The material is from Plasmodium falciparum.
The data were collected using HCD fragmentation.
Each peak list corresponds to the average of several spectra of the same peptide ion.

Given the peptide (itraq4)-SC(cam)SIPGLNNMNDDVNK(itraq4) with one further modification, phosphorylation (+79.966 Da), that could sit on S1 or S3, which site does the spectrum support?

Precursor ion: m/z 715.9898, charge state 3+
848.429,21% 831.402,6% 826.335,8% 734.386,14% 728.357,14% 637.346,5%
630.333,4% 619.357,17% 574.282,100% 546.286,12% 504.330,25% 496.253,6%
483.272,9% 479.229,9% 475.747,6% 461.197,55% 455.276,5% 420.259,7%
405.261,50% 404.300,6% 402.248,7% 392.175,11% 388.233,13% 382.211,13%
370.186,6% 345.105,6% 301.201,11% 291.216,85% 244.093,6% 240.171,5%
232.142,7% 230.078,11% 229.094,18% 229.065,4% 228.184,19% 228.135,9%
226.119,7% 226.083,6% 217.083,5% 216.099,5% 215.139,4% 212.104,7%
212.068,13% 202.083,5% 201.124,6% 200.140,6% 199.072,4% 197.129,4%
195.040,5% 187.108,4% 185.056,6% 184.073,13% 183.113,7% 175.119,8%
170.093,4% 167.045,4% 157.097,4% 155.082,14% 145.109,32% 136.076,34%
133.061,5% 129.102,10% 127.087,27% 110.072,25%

(itraq4)-SC(cam)S(ph)IPGLNNMNDDVNK(itraq4), with S3 as the site. Ion(s) b1 at 232.142 and b2 at 392.175: match for S3, no match for S1.

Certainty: 99%
Annotation: internal-PG-28 (127.087), cleaved tag (145.109), internal-PG (155.082), internal-LN-28 (200.140), internal-ND-28 (202.083), internal-LN (228.135), internal-NN (229.094), internal-ND (230.078), b1 (232.142), y1 (291.216), internal-NDD (345.105), internal-PGLN (382.211), y2-17 (388.233), b2 (392.175), y2 (405.261), b3-98 (461.197), internal-PGLNN (496.253), y3 (504.330), b4-98 (574.282), y4 (619.357), b6-98 (728.357), y5 (734.386), b6 (826.335), y6-17 (831.402), y6 (848.429)